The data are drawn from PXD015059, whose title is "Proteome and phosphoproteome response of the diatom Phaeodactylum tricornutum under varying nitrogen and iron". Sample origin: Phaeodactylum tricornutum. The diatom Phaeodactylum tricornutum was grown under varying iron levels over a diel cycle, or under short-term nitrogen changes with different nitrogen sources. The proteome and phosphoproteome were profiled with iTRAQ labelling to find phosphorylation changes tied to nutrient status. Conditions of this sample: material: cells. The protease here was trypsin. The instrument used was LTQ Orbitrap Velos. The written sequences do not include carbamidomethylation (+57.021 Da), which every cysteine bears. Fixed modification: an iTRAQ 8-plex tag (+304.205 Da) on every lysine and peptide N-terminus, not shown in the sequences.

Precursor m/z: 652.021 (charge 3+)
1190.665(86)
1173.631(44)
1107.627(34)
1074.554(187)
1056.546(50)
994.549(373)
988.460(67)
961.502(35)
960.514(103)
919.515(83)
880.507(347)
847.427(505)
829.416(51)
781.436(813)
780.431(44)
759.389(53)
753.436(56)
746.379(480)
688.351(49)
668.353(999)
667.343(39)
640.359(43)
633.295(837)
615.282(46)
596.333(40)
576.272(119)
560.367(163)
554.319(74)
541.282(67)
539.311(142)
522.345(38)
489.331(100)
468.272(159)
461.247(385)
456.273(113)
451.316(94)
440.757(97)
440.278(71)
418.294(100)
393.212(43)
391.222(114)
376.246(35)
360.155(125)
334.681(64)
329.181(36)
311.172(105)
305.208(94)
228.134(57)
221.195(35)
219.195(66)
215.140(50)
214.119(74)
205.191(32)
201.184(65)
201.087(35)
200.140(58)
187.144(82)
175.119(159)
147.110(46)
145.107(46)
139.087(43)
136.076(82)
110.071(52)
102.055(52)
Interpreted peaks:
175.119 → y1
461.247 → y4
576.272 → y5
633.295 → y6
746.379 → y7
847.427 → y8
960.514 → y9
1074.554 → y10
1173.631 → y11
468.272 → b1
539.311 → b2
668.353 → b3
781.436 → b4
880.507 → b5
994.549 → b6
1107.627 → b7
615.282 → y6-H2O
829.416 → y8-H2O
1056.546 → y10-H2O
1190.665 → b8-H2O
440.278 → a1
640.359 → a3
187.144 → internal LT-CO
200.140 → internal NL-CO
201.087 → internal AE
214.119 → internal VN
215.140 → internal LT
228.134 → internal NL
311.172 → internal NLT-H2O
329.181 → internal NLT
102.055 → imm(E)
136.076 → imm(Y)
Potential peptides:
- YAEIVNLTLGDGTQR	99%
Molecular formula: C78[13C]7H140N23[15N]O28; Matched intensity: 75%; Bonds covered: 12 of 14; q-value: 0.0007; Organism: Phaeodactylum tricornutum; Precursor neutral mass: 1953.041 Da